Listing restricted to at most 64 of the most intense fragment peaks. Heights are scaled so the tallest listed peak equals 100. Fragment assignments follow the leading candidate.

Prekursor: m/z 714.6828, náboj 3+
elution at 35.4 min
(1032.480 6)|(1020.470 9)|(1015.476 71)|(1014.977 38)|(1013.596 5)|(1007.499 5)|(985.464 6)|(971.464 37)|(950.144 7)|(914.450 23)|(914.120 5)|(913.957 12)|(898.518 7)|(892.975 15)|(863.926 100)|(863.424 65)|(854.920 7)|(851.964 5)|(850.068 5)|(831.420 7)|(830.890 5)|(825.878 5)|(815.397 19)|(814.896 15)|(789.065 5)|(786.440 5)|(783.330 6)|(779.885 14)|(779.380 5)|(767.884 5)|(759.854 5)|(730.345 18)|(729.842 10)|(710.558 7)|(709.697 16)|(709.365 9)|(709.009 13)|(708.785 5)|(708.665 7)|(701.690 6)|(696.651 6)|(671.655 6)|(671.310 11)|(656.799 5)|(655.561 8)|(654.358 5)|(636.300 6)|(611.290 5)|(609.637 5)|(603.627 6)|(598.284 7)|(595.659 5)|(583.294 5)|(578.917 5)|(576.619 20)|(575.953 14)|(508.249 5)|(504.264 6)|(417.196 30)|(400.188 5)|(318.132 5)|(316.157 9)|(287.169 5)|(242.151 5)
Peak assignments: 417.196 = b4 | 609.637 = y15^3 | 709.009 = p-17^3 | 729.842 = y11^2 | 779.380 = y12^2 | 814.896 = y13^2 | 815.397 = y13^2 M+1 | 831.420 = b8 | 854.920 = y14-17^2 | 863.424 = y14^2 | 863.926 = y14^2 M+1 | 913.957 = y15^2 | 971.464 = y16^2 | 1014.977 = y17^2 | 1015.476 = y17^2 M+1
Proposed peptide: LSDTPAVFWLDENRAHDR, probability 90%
Modifications: none | Mass error: -1.1 ppm | Bonds covered: 8 of 17 | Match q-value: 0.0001 | Measured neutral mass: 2141.027 Da | Order taken from the database: W9-R18

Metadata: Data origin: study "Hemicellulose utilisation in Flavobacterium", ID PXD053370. Sample organism: Flavobacterium sp. F52. Sample conditions: strain: DSM2064 (UW101); material: whole cells; medium: minimal A medium with glucose. Proteolysis: trypsin. Spectrometer: Orbitrap Fusion.